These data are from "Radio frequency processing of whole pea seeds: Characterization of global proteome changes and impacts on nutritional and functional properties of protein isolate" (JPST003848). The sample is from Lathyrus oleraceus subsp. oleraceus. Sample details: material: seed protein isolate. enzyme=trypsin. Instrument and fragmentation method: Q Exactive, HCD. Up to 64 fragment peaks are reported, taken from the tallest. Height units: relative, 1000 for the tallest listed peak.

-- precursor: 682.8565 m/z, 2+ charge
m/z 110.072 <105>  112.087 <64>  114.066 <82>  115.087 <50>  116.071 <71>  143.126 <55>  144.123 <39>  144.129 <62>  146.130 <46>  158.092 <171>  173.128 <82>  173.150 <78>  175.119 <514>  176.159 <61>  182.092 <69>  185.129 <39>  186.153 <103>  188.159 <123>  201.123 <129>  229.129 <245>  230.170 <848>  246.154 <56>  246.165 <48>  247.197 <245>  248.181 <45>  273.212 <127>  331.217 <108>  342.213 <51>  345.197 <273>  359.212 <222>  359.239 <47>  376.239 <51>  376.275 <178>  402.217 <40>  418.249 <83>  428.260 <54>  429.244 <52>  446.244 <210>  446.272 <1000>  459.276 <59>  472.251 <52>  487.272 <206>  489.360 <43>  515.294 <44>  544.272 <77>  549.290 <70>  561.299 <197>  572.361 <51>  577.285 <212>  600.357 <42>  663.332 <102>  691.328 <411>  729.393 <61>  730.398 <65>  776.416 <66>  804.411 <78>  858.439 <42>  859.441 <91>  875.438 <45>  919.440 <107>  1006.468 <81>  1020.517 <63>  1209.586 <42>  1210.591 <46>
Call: (tmt)-DTMNIN(deam)SLAR
How sure: very strong
Chemical formula: C53[13C]4H98N15[15N]O20S
Calculated mass: 1363.6969 Da
Backbone bonds with an ion: 9 of 9
Order not shown by the fragments: none
Fragment assignments: y1 (175.119), y2 (246.154), y3 (359.239), y4 (446.272), y5 (561.299), y9 (1020.517), b1 (345.197), b2 (446.244), b3 (577.285), b4 (691.328), b5 (804.411), b6 (919.440), b7 (1006.468), y1-17 (158.092), y2-17 (229.129), y3-17 (342.213), y4-18 (428.260), y4-17 (429.244), y5-17 (544.272), a2 (418.249), a3 (549.290), a4 (663.332), a5 (776.416), int SL-28 (173.128), int LA (185.129), int SL (201.123), immonium R-17 (112.087), intact tag (230.170)